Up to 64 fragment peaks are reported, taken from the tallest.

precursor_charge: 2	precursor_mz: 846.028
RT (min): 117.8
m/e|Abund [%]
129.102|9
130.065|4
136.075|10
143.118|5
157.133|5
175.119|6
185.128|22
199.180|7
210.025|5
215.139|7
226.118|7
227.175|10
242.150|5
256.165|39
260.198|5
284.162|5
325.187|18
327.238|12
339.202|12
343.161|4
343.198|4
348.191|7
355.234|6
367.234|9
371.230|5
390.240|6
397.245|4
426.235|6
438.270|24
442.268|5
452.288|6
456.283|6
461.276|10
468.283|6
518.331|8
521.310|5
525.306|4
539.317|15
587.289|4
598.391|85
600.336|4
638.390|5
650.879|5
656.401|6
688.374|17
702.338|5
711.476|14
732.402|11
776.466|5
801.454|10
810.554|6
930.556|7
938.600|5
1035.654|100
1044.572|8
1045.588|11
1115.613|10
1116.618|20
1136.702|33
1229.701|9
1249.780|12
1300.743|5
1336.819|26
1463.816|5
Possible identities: {"LAAVSLTPQVIPLQLK": 0.99}
Modifications: none | Chemical formula: C79H139N19O21 | Calculated mass: 1690.0393 Da | Bonds covered: 11 of 15 | Protein match: endopeptidase La (PA4576, Q9HVK8) | Species: Pseudomonas aeruginosa | Neutral mass: 1690.041 Da | Order taken from the database: L1-A2, P12-Q14, L15-K16
Peak identities: {"y1-H2O": 129.102, "a2": 157.133, "b2": 185.128, "internal-LT": 215.139, "internal-PQ": 226.118, "internal-LQ": 242.150, "b3": 256.165, "y2": 260.198, "internal-PQV": 325.187, "a4": 327.238, "internal-PLQ": 339.202, "b4": 355.234, "y3-NH3": 371.230, "internal-TPQV": 426.235, "internal-PQVI": 438.270, "b5": 442.268, "internal-IPLQ": 452.288, "y9++": 518.331, "y5": 598.391, "b7-H2O": 638.390, "b7": 656.401, "y6": 711.476, "y7": 810.554, "y8": 938.600, "y9": 1035.654, "y10": 1136.702, "y11": 1249.780, "y12": 1336.819}

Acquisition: The sample was taken from Pseudomonas aeruginosa PAO1. Sample details: strain: PAO1; material: cell lysate; medium: iron-starvation medium. Proteins were cut into peptides with trypsin. The peptides were measured on Q Exactive.